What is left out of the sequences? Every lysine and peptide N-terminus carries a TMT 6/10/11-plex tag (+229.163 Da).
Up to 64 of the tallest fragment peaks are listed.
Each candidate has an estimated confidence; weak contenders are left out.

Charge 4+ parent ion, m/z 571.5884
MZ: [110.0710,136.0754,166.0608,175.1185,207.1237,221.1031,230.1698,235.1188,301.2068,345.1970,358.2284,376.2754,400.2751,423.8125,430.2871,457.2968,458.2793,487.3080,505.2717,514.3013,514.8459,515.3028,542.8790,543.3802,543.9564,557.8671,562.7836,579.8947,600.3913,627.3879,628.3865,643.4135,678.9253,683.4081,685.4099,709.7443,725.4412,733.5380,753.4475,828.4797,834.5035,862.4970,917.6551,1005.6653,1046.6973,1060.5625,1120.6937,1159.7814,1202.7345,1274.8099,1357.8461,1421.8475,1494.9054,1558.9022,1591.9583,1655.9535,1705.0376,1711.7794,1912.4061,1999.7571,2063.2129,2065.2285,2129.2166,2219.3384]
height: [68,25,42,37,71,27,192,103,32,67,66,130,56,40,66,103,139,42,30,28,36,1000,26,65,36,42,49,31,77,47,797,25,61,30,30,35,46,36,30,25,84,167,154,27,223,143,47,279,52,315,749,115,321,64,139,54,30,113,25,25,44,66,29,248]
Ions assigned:
y_1 +K 376.2754
y_2 +K 733.5380
y_3++ +L 423.8125
y_4 +A 917.6551
y_5 +E 1046.6973
y_6 +I 1159.7814
y_7 +D 1274.8099
y_8 +M(ox) 1421.8475
y_9 +H 1558.9022
y_10 +P 1655.9535
y_10++ 828.4797
b_1 +A 301.2068
b_2 +V 400.2751
b_3 +D 515.3028
b_4 +I 628.3865
b_5 +P 725.4412
b_6 +H 862.4970
b_7++ +M(ox) 505.2717
b_8++ +D 562.7836
y_5-H2O++ 514.8459
y_8-CH4SO 1357.8461
y_9-CH4SO 1494.9054
y_10-CH4SO 1591.9583
y_11-CH4SO 1705.0376
b_8-CH4SO 1060.5625
a_3 487.3080
a_4 600.3913
a_6 834.5035
int. PH-CO 207.1237
int. PH 235.1188
imm H 110.0710
tag ion 230.1698
Putative peptide: AVDIPHM(ox)DIEALKK (0.99)
Mods: oxidation on M7; Elemental formula: C94[13C]12H178N21[15N]3O28S; Precursor mass error: -1.4 ppm; Share of listed intensity explained: 77%; Bonds covered: 13 of 13; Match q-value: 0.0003; Observed mass: 2282.324 Da; Residues the ladder does not order: none

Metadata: Species: Canis lupus familiaris. Proteolysis: trypsin. The data come from Orbitrap Fusion Lumos.